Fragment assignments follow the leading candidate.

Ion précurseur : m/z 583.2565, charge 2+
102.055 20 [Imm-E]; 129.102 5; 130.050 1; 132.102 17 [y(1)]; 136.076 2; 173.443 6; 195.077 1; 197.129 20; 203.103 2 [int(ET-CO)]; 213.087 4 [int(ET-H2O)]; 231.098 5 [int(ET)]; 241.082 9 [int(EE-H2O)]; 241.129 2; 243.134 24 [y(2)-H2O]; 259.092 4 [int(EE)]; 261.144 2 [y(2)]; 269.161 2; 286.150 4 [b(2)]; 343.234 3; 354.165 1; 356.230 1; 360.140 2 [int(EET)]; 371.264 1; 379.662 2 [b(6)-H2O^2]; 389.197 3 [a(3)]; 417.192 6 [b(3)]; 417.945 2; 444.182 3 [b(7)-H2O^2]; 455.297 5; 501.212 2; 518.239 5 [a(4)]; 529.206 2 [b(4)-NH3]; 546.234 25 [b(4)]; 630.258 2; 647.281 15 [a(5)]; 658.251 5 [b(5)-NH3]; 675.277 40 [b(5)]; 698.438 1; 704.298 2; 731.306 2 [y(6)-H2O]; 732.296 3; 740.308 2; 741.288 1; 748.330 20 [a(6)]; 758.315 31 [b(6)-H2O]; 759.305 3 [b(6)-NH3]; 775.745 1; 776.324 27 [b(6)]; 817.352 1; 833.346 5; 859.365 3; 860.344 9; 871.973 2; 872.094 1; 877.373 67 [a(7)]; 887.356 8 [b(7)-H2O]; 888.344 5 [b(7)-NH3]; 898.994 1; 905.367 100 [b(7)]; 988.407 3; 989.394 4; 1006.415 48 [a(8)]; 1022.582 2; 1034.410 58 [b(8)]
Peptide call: REMEETEEI (confident)
Molecular formula: C46H76N12O21S; Monoisotopic mass: 1164.4969 Da; Error: +1.4 ppm; Observed mass: 1164.498 Da

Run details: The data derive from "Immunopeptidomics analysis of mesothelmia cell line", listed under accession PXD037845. Sample organism: Homo sapiens. Peptides analyzed as is, no protease digest. Acquisition was done on Orbitrap Fusion.